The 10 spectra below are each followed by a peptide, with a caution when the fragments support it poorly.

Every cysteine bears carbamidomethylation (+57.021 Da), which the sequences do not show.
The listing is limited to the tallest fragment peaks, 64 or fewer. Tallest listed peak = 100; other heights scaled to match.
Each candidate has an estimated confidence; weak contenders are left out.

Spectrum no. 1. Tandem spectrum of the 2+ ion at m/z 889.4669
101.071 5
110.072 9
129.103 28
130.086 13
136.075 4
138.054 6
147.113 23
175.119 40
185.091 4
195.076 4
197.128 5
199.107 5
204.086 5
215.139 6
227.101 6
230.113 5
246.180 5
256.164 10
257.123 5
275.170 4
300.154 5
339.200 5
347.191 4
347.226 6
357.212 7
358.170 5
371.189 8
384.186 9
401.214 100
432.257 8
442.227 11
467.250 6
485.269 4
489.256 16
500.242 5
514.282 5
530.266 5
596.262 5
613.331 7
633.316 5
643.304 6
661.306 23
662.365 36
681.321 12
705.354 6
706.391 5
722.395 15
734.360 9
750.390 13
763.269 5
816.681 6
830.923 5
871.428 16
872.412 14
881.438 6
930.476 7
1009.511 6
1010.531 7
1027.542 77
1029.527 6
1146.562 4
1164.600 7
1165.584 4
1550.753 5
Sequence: AALTQQHPPVTNGDTVK isolated at M+1 [high, 99%]
Mods: none
Theoretical neutral mass: 1775.9166 Da
Source protein: Cyclic AMP-dependent transcription factor ATF-2 (ATF2, P15336)
Organism: Homo sapiens
Interpreted peaks: y1 = 147.113 | y2 = 246.180 | y3 = 347.226 | y6 = 633.316 | y7 = 734.360 | y9 = 930.476 | y10 = 1027.542 | y10^2 = 514.282 | y11 = 1164.600 | b3 = 256.164 | b4 = 357.212 | b5 = 485.269 | b6 = 613.331 | b7 = 750.390 | y1-18 = 129.103 | y1-17 = 130.086 | y10-18 = 1009.511 | y10-17 = 1010.531 | b4-18 = 339.200 | a7 = 722.395 | int. TQQ = 358.170 | imm Q = 101.071 | imm H = 110.072

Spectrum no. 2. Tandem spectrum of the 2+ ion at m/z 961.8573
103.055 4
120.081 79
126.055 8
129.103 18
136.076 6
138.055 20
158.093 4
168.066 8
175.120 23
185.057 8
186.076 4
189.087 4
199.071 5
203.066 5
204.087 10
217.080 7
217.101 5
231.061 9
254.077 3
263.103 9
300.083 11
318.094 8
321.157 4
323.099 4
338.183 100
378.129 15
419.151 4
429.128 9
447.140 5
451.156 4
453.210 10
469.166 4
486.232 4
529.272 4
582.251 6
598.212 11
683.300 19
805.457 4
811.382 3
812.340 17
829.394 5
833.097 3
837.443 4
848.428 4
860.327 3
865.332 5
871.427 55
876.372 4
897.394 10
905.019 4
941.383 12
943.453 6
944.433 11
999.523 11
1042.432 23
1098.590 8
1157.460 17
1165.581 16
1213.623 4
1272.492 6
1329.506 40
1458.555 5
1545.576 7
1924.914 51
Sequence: FN(deam)DSEGDDTEETEDYR [high, 98%]
Mods: deamidation on N2
Theoretical neutral mass: 1921.6974 Da
Source protein: Bcl-2-associated transcription factor 1 (BCLAF1, Q9NYF8)
Organism: Homo sapiens
Interpreted peaks: y1 = 175.120 | y2 = 338.183 | y3 = 453.210 | y4 = 582.251 | y5 = 683.300 | y6 = 812.340 | y7 = 941.383 | y8 = 1042.432 | y9 = 1157.460 | y10 = 1272.492 | y11 = 1329.506 | y12 = 1458.555 | y13 = 1545.576 | b2 = 263.103 | b3 = 378.129 | y1-17 = 158.093 | y2-17 = 321.157 | int. DS-18 = 185.057 | int. SE-28 = 189.087 | int. SE-18 = 199.071 | int. DS = 203.066 | int. SE = 217.080 | int. N(deam)D = 231.061 | int. N(deam)DS-18 = 300.083 | int. N(deam)DS = 318.094 | imm F = 120.081 | imm Y = 136.076

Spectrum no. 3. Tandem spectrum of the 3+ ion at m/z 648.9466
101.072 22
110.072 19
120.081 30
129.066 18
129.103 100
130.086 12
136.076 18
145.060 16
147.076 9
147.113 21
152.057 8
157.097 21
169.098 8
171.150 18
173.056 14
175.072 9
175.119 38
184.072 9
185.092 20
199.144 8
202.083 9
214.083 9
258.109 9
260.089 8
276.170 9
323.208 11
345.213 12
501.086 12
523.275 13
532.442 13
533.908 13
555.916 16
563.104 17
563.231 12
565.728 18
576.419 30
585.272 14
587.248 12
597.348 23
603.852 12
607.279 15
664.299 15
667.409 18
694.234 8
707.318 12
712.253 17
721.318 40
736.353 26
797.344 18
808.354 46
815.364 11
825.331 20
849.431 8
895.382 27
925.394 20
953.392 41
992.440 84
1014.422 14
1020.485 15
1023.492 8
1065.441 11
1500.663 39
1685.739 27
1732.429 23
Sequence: no confident match

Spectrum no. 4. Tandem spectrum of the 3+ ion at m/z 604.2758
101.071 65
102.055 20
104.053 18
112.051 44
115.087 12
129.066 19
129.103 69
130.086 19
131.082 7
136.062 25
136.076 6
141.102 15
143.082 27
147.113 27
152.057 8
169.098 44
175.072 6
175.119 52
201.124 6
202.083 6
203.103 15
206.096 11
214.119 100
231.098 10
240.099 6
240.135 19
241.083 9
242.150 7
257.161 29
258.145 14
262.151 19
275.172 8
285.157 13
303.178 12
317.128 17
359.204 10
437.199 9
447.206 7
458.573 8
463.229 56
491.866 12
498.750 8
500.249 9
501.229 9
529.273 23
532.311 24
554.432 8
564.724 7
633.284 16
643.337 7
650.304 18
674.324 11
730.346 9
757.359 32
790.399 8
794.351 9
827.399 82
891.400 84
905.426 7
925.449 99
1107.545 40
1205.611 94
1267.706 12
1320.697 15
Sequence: KNSSTDQGSDEEGSLQK isolated at M+1 [fairly high, 90%]
Mods: none
Theoretical neutral mass: 1808.8024 Da
Source protein: General transcription factor 3C polypeptide 1 (GTF3C1, Q12789)
Organism: Homo sapiens
Interpreted peaks: y1 = 147.113 | y2 = 275.172 | y5 = 532.311 | y7 = 790.399 | y8 = 905.426 | b6 = 633.284 | y1-18 = 129.103 | y1-17 = 130.086 | y2-18 = 257.161 | y2-17 = 258.145 | y6-18 = 643.337 | b5-18 = 500.249 | b5-17 = 501.229 | imm Q = 101.071 | imm E = 102.055

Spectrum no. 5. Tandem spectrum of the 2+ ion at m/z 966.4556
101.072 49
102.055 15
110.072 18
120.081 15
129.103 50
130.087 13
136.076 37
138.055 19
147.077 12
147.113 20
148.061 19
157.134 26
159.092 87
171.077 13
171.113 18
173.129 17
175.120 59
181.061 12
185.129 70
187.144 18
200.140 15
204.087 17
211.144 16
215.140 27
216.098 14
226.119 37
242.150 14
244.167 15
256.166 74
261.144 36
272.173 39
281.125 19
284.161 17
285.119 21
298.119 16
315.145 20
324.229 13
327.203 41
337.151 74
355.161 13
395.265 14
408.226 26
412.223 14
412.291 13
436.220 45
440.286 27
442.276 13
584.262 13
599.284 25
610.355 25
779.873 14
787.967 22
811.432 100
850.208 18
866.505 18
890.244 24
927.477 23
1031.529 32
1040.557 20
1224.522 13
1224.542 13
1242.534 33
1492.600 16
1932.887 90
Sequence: VPQSVVDEEDSGLQSTLE [medium, 80%] or other [very low, 20%]
Interpreted peaks: y1 = 148.061 | y2 = 261.144 | b4 = 412.223 | b6 = 610.355 | b12 = 1242.534 | b12-18 = 1224.542 | imm Q = 101.072 | imm E = 102.055

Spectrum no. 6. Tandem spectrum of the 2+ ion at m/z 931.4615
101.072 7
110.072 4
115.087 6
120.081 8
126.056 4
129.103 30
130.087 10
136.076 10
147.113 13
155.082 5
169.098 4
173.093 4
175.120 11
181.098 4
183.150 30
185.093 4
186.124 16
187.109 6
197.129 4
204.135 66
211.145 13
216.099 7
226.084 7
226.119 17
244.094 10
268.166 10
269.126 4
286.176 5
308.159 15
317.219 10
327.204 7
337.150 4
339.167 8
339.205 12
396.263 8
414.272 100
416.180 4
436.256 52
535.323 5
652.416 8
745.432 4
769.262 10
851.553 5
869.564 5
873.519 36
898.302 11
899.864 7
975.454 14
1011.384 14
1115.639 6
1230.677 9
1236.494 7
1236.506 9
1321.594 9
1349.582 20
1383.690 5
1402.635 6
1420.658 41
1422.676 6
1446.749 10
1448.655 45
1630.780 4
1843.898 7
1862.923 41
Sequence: ATNESEDEIPQLVPIGK with a sodium ion in place of a proton (+21.982 Da) (unlocalised) [fairly high, 90%]
Source protein: Ribosomal L1 domain-containing protein 1 (RSL1D1, O76021)
Organism: Homo sapiens
Interpreted peaks: y1 = 147.113 | y2 = 204.135 | y3 = 317.219 | y4 = 414.272 | y11 = 1230.677 | y13 = 1446.749 | b2 = 173.093 | b4 = 416.180 | b7 = 769.262 | b8 = 898.302 | b9 = 1011.384 | b11 = 1236.494 | b12 = 1349.582 | b13 = 1448.655 | y1-18 = 129.103 | y1-17 = 130.087 | y2-18 = 186.124 | y2-17 = 187.109 | y4-18 = 396.263 | b2-18 = 155.082 | b3-18 = 269.126 | a12 = 1321.594 | a13 = 1420.658 | int. PIG = 268.166 | int. IPQ = 339.205 | int. PQLVP = 535.323 | imm Q = 101.072

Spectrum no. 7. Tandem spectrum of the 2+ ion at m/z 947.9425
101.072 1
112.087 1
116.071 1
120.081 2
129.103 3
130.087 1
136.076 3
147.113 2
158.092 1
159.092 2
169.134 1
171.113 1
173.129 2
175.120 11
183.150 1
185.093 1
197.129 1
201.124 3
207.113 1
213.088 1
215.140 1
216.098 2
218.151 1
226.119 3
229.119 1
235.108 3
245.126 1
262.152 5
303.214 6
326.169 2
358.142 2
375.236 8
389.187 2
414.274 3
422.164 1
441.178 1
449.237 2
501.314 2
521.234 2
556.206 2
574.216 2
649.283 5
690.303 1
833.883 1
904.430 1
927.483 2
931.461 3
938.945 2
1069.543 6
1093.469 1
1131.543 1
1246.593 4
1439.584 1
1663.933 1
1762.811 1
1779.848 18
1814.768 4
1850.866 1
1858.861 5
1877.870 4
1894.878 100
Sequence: DLPIPGTISSAGDGNSESR and a sodium ion in place of a proton (+21.982 Da), position not fixed by the fragments [low, 40%] or other [low, 60%]
Interpreted peaks: y1 = 175.120 | y2 = 262.152 | y6 = 649.283 | y17^2 = 833.883 | y18 = 1779.848 | b2 = 229.119 | b3 = 326.169 | b13 = 1246.593 | y1-17 = 158.092 | y2-17 = 245.126 | y15-17 = 1439.584 | y18-17 = 1762.811 | a2 = 201.124 | prec-18^2 = 938.945 | prec = 1894.878 | int. SAG = 216.098 | imm R-17 = 112.087

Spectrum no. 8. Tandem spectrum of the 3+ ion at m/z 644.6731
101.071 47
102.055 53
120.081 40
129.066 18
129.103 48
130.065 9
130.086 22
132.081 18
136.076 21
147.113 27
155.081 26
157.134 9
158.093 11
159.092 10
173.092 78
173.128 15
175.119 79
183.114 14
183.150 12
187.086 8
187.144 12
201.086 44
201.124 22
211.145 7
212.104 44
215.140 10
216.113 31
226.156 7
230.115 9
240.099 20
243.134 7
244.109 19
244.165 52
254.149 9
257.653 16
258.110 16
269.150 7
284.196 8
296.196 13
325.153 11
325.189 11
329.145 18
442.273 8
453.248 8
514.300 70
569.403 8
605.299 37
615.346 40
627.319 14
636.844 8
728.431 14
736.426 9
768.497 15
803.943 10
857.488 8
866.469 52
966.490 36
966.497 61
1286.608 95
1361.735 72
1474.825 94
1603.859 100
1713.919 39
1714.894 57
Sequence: AEQEIAALVEQLTPIER with a sodium ion in place of a proton (+21.982 Da); the site is not settled [fairly high, 90%]
Source protein: Helicase SRCAP (SRCAP, Q6ZRS2)
Organism: Homo sapiens
Interpreted peaks: y1 = 175.119 | y4 = 514.300 | y4^2 = 257.653 | y5 = 615.346 | y6 = 728.431 | y12 = 1361.735 | y13 = 1474.825 | y14 = 1603.859 | y15^2 = 866.469 | b2 = 201.086 | b3 = 329.145 | y1-17 = 158.093 | y11-18^2 = 636.844 | y15-18 = 1713.919 | y15-17 = 1714.894 | a2 = 173.092 | int. PI-28 = 183.150 | int. LT-28 = 187.144 | int. PI = 211.145 | int. LT = 215.140 | int. EQ-28 = 230.115 | int. EQ-18 = 240.099 | int. EI = 243.134 | int. EQ = 258.110 | int. ALV = 284.196 | imm Q = 101.071 | imm E = 102.055

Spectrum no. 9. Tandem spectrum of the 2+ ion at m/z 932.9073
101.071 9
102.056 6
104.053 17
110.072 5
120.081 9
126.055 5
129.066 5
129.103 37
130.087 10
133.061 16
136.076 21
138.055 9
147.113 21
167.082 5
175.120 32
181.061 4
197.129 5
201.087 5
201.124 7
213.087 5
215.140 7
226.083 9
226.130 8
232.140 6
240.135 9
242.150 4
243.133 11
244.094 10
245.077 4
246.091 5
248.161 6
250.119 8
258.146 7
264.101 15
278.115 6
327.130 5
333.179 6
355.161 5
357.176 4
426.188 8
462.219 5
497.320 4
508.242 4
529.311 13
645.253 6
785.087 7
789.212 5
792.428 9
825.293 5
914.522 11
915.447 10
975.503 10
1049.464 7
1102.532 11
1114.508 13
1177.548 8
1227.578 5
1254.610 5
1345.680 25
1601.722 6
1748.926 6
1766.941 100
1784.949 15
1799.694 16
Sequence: KELQENQDEIENMMN [fairly high, 90%]
Mods: none
Theoretical neutral mass: 1863.7979 Da
Specificity: one end was not made by the enzyme
Interpreted peaks: y1 = 133.061 | y2 = 264.101 | b2 = 258.146 | b9 = 1114.508 | b10 = 1227.578 | b13 = 1601.722 | y2-18 = 246.091 | b2-18 = 240.135 | imm Q = 101.071 | imm E = 102.056 | imm M = 104.053

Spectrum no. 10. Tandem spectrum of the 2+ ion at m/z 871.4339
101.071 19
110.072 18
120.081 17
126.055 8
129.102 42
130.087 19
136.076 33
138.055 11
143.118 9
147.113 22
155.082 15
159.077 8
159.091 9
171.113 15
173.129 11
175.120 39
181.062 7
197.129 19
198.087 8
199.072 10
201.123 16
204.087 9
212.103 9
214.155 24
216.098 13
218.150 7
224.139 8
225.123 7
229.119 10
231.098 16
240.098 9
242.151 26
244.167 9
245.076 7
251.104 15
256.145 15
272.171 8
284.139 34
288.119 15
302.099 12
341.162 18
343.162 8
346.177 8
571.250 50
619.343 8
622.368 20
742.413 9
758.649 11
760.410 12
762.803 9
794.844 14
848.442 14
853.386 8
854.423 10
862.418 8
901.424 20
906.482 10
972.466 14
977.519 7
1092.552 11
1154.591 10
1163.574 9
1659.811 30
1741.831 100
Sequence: YSLQSAN(deam)ASSLSSGQLK [fairly high, 90%]
Mods: deamidation on N7
Theoretical neutral mass: 1740.8530 Da
Source protein: Activity-dependent neuroprotector homeobox protein (ADNP, Q9H2P0)
Organism: Homo sapiens
Interpreted peaks: y1 = 147.113 | y6 = 619.343 | y9 = 906.482 | y10 = 977.519 | y11 = 1092.552 | y12 = 1163.574 | b2 = 251.104 | y1-18 = 129.102 | y1-17 = 130.087 | b3-18 = 346.177 | prec-18^2 = 862.418 | imm Q = 101.071 | imm Y = 136.076

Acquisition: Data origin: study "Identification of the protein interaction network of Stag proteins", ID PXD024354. Derived from Homo sapiens. The proteins underwent trypsin digestion. The instrument was Q Exactive. These are deconvoluted peaks, so an ion of higher charge, the precursor included, can appear at its 1+ m/z.